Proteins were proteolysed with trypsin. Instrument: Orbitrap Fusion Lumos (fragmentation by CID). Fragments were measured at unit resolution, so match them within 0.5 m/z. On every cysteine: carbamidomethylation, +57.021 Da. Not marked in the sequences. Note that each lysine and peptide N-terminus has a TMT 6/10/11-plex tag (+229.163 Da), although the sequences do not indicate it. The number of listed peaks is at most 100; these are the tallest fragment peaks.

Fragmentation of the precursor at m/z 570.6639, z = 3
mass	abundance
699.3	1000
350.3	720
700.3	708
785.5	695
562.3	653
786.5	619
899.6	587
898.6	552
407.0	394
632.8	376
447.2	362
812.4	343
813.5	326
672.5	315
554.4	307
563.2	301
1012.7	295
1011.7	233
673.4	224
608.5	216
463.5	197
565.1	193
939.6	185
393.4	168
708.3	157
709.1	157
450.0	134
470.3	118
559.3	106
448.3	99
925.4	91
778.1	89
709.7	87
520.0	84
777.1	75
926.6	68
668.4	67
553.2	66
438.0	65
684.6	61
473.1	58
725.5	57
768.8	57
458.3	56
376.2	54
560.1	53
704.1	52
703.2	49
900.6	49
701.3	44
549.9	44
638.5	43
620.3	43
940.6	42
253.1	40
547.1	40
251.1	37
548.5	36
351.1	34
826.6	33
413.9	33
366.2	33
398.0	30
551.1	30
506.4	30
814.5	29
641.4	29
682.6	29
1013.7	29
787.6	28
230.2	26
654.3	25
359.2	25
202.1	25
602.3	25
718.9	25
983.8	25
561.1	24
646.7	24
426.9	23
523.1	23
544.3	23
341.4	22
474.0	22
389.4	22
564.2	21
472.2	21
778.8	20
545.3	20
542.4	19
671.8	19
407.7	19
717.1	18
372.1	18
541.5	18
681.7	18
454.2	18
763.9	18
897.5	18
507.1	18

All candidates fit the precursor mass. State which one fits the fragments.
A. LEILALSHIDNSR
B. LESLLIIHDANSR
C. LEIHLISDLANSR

Candidate B, LESLLIIHDANSR. Tally of matched b and y ions: 9 for A, 21 for B and 11 for C.

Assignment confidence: very high
Peaks accounted for:
y6(2+): 350.3
y3-NH3: 359.2
y3: 376.2
b5(2+): 393.4
y7(2+): 407.0
y4: 447.2
y4+i: 448.3
b6(2+): 450.0
y8(2+): 463.5
b2: 472.2
b7(2+): 506.4
y9(2+): 520.0
y5-H2O: 544.3
b3: 559.3
y5: 562.3
y5+i: 563.2
b9(2+): 632.8
b4: 672.5
y6: 699.3
b5: 785.5
y7: 812.4
b6: 898.6
y8: 925.4
y8+i: 926.6
b7: 1011.7